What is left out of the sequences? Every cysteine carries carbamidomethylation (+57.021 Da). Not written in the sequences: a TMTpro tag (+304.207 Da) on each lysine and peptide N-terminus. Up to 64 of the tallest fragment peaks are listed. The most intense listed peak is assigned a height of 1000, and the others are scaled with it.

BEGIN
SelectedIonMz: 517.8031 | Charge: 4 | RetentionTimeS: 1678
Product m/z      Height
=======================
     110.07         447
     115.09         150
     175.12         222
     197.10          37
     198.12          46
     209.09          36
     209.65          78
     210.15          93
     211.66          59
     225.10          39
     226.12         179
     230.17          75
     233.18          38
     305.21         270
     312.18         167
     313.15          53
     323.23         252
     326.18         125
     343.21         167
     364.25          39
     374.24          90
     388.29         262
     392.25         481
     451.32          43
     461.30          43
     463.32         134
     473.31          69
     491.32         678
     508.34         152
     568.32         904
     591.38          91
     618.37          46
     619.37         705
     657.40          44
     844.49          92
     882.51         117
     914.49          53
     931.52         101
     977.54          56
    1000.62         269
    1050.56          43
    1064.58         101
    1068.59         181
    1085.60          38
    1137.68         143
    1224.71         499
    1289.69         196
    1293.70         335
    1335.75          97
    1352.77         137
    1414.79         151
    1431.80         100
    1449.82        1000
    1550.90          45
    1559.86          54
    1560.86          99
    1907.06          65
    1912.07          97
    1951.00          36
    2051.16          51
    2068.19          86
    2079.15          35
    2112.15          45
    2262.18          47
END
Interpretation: SVQPQSHKPQPAR 99%
PTMs: only the fixed ones
Formula: C78[13C]14H152N24[15N]4O25
Share of listed intensity explained: 71%
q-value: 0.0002
Species: Rattus norvegicus
Precursor neutral mass: 2067.183 Da
Residues whose order the peaks leave open: P9-Q10, P11-A12
Ions assigned: H immonium 110.07 | y1+ 175.12 | SH-CO internal 197.10 | QP-CO internal 198.12 | SH internal 225.10 | QP internal 226.12 | whole tag 305.21 | PQS internal 313.15 | y3-NH3+ 326.18 | y3+ 343.21 | a1+ 364.25 | b1+ 392.25 | a2+ 463.32 | b2-H2O+ 473.31 | b2+ 491.32 | y5+ 568.32 | a3+ 591.38 | b3+ 619.37 | SHK internal 657.40 | b5+ 844.49 | PQSHK internal 882.51 | b6-NH3+ 914.49 | b6+ 931.52 | y6+ 1000.62 | b7-H2O+ 1050.56 | y7+ 1137.68 | y8+ 1224.71 | y9-NH3+ 1335.75 | y9+ 1352.77 | y10-H2O+ 1431.80 | y10+ 1449.82 | y11-H2O+ 1559.86 | y11-NH3+ 1560.86 | parent+ 2068.19

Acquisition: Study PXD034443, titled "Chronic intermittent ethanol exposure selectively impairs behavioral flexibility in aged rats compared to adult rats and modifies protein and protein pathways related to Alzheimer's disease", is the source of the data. The sample is from Rattus norvegicus. Sample conditions: material: hippocampus; time: young adult (8 weeks old at start); tmt mix: ethanol gavage and water gavage rats; fraction: 8. The digestion used trypsin. The spectra were recorded on Q Exactive HF.